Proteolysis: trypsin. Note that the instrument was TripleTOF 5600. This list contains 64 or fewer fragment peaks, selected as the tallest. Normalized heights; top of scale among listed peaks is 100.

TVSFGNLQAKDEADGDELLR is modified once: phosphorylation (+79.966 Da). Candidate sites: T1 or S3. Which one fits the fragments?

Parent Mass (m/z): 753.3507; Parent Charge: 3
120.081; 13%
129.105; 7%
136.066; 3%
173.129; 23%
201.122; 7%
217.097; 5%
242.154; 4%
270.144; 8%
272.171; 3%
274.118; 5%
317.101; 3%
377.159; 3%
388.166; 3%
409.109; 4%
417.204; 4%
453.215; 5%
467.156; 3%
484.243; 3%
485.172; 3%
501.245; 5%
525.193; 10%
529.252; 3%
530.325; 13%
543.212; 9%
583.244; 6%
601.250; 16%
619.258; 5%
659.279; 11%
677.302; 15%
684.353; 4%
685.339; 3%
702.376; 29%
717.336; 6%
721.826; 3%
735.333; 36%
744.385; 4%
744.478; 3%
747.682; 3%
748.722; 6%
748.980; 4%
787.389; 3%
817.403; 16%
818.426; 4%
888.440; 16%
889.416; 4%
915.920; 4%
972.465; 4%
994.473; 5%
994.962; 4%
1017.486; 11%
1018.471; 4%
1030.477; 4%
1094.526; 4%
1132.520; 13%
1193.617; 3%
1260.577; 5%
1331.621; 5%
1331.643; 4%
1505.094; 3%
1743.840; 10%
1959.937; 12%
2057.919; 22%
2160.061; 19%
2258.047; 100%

The site turns out to be S3: TVS(+79.97)FGNLQAKDEADGDELLR. Putting the modification on S3 matches b2 at 201.122 and y18 at 2057.919; putting it on T1 does not.

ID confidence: 98%
Matched peaks: y6 at 702.376 | a2 at 173.129 | y18 at 2057.919 | y8 at 888.440 | y7 at 817.403 | b12-NH3++ at 677.302 | y10 at 1132.520 | y4 at 530.325 | imm. F at 120.081 | y18-H3PO4 at 1959.937 | y9 at 1017.486 | y16 at 1743.840 | b3-H3PO4 at 270.144 | b2 at 201.122 | y12 at 1331.643 | parent-NH3+++ at 747.682 | y6-NH3 at 685.339